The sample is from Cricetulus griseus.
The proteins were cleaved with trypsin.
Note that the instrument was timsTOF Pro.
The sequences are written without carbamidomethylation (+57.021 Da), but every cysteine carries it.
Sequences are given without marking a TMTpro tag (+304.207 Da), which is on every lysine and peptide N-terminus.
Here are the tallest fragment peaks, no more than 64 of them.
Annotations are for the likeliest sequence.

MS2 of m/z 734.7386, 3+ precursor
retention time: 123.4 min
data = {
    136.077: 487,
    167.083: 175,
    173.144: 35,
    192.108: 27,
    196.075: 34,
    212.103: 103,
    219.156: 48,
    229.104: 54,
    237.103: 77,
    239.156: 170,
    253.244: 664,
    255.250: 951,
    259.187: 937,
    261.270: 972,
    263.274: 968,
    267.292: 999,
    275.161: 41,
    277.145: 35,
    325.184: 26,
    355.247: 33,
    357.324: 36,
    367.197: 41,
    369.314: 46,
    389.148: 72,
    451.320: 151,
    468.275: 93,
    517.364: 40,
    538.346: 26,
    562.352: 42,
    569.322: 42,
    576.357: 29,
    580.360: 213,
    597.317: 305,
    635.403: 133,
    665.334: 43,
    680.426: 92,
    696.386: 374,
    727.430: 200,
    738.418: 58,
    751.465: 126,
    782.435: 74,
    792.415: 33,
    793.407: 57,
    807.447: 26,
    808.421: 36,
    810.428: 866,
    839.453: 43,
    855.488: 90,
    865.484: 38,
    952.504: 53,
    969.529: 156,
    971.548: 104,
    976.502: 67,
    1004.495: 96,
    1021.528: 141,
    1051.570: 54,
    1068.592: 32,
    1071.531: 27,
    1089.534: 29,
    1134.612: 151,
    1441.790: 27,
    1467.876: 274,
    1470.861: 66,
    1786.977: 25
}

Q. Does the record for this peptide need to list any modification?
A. No.

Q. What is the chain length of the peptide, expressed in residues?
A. 13 amino acid residues.

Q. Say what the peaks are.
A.
* 810.428 = b4
* 136.077 = immonium Y
* 696.386 = b3
* 597.317 = b2
* 580.360 = y2
* 727.430 = y3
* 969.529 = y5
* 1134.612 = b7
* 451.320 = y1
* 1021.528 = b6
* 1004.495 = b6-NH3
* 468.275 = b1
* 855.488 = y4
* 782.435 = a4
* 793.407 = b4-NH3
* 1051.570 = y6-NH3
* 952.504 = y5-NH3
* 562.352 = y2-H2O
* 569.322 = a2
* 792.415 = b4-H2O
* 1068.592 = y6
* 325.184 = internal PNL

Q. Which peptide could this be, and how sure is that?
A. {"YEVNPNLVNQFEK": 0.99}
Further peaks fit a co-eluting peptide: VLYAYGYYTGDPSK/3 at m/z 735.73, with b2 517.364, y2 538.346, y3 635.403, b3 680.426, b4 751.465, y5 807.447, b6 971.548